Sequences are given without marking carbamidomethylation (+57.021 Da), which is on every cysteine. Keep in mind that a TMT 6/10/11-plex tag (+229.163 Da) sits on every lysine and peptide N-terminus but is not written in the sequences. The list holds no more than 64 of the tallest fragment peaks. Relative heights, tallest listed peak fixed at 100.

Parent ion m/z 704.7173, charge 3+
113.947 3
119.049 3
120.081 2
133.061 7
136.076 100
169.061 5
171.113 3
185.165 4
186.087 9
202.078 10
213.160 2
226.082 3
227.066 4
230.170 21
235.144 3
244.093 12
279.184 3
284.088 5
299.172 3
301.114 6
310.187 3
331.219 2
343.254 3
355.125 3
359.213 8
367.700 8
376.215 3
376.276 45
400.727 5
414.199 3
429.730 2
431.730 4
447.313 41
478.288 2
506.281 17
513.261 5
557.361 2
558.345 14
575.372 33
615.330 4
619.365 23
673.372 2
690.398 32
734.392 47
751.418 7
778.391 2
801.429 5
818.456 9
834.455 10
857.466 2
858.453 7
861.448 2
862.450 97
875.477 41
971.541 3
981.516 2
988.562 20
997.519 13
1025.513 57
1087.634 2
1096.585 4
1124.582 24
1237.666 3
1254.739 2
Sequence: EFLDQYVIGQDQAK
Estimated probability: 99%
Error: -0.2 ppm; Explained intensity: 89%; Bond coverage: 13 of 13; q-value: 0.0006; Observed mass: 2111.130 Da; Residues the ladder does not order: none
Fragment assignments:
  120.081 immonium F
  136.076 immonium Y
  171.113 internal IG
  185.165 internal VI-CO
  186.087 internal GQ
  213.160 internal VI
  230.170 tag ion
  244.093 internal DQ
  299.172 internal IGQ
  301.114 internal GQD
  331.219 a1
  359.213 b1
  376.276 y1
  400.727 y5-H2O++
  414.199 internal IGQD
  429.730 y6-NH3++
  447.313 y2
  478.288 a2
  506.281 b2
  557.361 y3-H2O
  558.345 y3-NH3
  575.372 y3
  619.365 b3
  673.372 y4-NH3
  690.398 y4
  734.392 b4
  801.429 y5-NH3
  818.456 y5
  834.455 a5
  857.466 y6-H2O
  858.453 y6-NH3
  862.450 b5
  875.477 y6
  971.541 y7-NH3
  988.562 y7
  997.519 a6
  1025.513 b6
  1087.634 y8
  1096.585 a7
  1124.582 b7
  1237.666 b8

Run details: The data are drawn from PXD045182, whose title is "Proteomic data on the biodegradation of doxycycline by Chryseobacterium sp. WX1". Sample origin: Chryseobacterium sp. P567. Recorded for this sample: strain: WX1; material: cells; time: 24 h; medium: doxycycline degradation medium. The sample was digested using trypsin. Tandem mass spectra were obtained on Orbitrap Exploris 480 by means of HCD fragmentation.